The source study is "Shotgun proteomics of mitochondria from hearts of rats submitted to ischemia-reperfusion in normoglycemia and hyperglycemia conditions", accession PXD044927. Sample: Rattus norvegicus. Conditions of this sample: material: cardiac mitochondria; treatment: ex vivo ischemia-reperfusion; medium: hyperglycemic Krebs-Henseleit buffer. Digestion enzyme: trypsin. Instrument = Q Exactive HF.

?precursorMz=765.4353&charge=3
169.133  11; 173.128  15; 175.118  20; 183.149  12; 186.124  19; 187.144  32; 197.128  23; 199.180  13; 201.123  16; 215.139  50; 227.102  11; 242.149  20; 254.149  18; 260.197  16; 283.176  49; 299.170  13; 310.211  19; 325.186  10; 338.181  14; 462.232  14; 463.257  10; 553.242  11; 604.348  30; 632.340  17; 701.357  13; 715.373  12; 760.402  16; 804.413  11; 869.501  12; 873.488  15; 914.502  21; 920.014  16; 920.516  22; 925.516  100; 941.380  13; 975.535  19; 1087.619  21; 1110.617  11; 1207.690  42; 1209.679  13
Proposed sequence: LTIQGLKDFAPGKPLNC[Nethylmaleimide]IIK (good, 90%)
Mods: N-ethylmaleimide on C17
Molecular formula: C106H176N26O28S
Intensity explained: 70%
Bonds covered: 9 of 19
From protein: Aconitate hydratase, mitochondrial (Aco2, Q9ER34)
Residues: 724-743
Species: Rattus norvegicus
Fragment annotation:
169.133  11 "?"; 173.128  15 "?"; 175.118  20 "?"; 183.149  12 "?"; 186.124  19 "int(GK)"; 187.144  32 "y3^2"; 197.128  23 "b2-18"; 199.180  13 "?"; 201.123  16 "?"; 215.139  50 "b2"; 227.102  11 "?"; 242.149  20 "int(IQ)"; 254.149  18 "?"; 260.197  16 "y2"; 283.176  49 "int(PGK)"; 299.170  13 "int(IQG)"; 310.211  19 "b3-18"; 325.186  10 "int(PLN)"; 338.181  14 "?"; 462.232  14 "int(KDFA)"; 463.257  10 "y7^2"; 553.242  11 "int(PLNC[Nethylmaleimide])"; 604.348  30 "y10^2"; 632.340  17 "?"; 701.357  13 "?"; 715.373  12 "y5"; 760.402  16 "?"; 804.413  11 "?"; 869.501  12 "b8"; 873.488  15 "?"; 914.502  21 "?"; 920.014  16 "y16^2"; 920.516  22 "y16^2 M+1"; 925.516  100 "y7"; 941.380  13 "?"; 975.535  19 "y17-17^2"; 1087.619  21 "b10"; 1110.617  11 "y9"; 1207.690  42 "y10"; 1209.679  13 "?"